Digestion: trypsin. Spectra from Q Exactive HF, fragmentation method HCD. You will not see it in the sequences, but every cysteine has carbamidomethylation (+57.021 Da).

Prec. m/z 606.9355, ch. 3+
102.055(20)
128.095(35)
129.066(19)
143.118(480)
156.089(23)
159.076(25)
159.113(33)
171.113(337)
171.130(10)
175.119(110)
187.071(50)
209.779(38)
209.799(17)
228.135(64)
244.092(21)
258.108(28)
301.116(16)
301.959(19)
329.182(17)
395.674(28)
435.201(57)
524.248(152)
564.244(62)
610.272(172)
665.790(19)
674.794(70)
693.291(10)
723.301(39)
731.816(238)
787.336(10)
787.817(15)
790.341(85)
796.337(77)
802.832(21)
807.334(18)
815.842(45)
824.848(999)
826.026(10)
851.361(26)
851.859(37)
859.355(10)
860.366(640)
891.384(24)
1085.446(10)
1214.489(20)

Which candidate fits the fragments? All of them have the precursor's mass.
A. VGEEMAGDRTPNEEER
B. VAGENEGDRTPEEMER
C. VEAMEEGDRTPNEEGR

VAGENEGDRTPEEMER (B).

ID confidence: near certain
Explained peaks:
y1 175.119
y3 435.201
y4 564.244
y5 693.291
y6 790.341
y6++ 395.674
y7 891.384
y8++ 524.248
y10++ 610.272
y11++ 674.794
y12++ 731.816
y13++ 796.337
y14++ 824.848
y15++ 860.366
b2 171.113
b3 228.135
y11-H2O++ 665.790
y12-NH3++ 723.301
y13-H2O++ 787.336
y13-NH3++ 787.817
y14-H2O++ 815.842
y15-H2O++ 851.361
y15-NH3++ 851.859
a2 143.118
internal-AG 129.066
internal-GE-CO 159.076
internal-GE 187.071
internal-EN 244.092
internal-AGE 258.108
internal-GEN 301.116
immonium E 102.055